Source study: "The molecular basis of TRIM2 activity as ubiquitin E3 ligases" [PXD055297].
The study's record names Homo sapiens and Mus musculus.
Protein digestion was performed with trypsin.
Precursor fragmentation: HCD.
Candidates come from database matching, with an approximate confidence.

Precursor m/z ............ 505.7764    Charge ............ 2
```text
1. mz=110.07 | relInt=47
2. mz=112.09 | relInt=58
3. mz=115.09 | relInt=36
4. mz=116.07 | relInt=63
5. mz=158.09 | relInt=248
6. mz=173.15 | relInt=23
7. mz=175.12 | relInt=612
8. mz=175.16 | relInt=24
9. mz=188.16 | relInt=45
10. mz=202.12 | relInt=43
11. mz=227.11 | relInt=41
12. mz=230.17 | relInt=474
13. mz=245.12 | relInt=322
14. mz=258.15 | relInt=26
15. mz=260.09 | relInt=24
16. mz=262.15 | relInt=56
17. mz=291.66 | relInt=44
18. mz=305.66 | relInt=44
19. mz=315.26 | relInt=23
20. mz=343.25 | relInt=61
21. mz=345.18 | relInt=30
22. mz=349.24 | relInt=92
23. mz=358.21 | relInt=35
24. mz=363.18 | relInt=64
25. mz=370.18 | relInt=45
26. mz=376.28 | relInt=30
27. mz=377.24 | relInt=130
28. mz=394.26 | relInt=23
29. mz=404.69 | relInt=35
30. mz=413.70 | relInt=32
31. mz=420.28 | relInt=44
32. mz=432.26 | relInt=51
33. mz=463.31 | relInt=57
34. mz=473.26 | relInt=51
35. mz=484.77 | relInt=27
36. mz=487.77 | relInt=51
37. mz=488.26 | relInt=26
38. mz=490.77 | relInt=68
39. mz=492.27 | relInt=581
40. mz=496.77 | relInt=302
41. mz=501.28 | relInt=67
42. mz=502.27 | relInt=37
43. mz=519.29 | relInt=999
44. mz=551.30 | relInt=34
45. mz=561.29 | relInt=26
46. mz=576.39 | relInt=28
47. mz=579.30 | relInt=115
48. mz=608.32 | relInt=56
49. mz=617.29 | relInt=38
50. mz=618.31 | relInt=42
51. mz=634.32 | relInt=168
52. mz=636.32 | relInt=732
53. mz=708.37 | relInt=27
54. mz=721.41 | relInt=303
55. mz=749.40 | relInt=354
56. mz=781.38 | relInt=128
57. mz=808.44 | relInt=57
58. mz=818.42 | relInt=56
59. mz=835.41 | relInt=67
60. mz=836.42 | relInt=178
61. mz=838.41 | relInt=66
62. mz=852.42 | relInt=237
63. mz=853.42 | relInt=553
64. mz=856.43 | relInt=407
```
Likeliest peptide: [TMT6plex]-FDSGLSR
Probability: 50%
Also possible: [TMT6plex]-FDSGISR [50%]
Precursor neutral mass: 1009.538 Da
Peaks accounted for, assuming the first: y1 at 175.12; y2 at 262.15; y4 at 432.26; y5 at 519.29; y6 at 634.32; b1 at 377.24; b2 at 492.27; b3 at 579.30; b4 at 636.32; b5 at 749.40; y1-NH3 at 158.09; y2-NH3 at 245.12; y3-NH3 at 358.21; y5-H2O at 501.28; y5-NH3 at 502.27; y6-NH3 at 617.29; b3-H2O at 561.29; b4-H2O at 618.31; a1 at 349.24; a3 at 551.30; a4 at 608.32; a5 at 721.41; parent-H2O^2 at 496.77; internal SGL at 258.15; internal DSG at 260.09; internal SGLS at 345.18; imm R-NH3 at 112.09; cleaved tag at 230.17